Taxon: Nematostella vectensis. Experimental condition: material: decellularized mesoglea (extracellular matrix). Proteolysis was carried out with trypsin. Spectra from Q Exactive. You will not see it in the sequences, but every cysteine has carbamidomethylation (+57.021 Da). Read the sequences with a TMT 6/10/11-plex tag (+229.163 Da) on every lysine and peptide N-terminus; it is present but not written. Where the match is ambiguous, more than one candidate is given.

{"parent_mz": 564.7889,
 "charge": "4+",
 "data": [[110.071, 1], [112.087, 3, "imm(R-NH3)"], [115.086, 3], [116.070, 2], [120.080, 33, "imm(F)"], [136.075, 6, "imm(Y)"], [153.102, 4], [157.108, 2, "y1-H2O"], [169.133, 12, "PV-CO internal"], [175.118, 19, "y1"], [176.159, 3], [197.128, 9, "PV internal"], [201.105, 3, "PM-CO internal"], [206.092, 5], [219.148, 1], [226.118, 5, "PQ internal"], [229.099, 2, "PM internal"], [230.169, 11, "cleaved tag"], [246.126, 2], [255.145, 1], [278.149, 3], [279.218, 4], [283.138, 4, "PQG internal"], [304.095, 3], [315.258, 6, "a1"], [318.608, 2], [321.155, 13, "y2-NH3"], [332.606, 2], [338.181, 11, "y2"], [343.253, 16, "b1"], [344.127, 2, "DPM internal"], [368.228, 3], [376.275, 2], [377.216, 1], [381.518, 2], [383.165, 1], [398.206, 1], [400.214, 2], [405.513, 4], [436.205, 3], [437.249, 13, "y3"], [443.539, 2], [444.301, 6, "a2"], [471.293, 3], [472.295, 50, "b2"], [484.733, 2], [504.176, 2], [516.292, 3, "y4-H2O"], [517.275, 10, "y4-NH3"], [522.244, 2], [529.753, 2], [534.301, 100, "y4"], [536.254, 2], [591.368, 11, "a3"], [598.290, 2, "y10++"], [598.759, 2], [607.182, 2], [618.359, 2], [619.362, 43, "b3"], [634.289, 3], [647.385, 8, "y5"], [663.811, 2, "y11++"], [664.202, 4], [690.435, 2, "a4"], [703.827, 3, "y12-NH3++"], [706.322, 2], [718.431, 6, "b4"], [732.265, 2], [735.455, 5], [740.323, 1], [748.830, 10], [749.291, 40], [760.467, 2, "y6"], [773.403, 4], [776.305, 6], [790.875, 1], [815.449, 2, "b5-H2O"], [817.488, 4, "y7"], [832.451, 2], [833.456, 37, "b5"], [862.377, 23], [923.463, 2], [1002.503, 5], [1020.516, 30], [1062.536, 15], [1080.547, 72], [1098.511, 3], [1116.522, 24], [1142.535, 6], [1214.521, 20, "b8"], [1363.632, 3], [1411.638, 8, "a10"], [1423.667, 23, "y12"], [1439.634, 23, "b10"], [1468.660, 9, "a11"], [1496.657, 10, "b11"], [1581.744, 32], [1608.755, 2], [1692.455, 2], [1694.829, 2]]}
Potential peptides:
1. LEFVDPMDPQGIIPVYR with a potassium ion in place of a proton (+37.956 Da) (unlocalised) (90%)
Protein's organism: Nematostella vectensis
Neutral mass: 2255.126 Da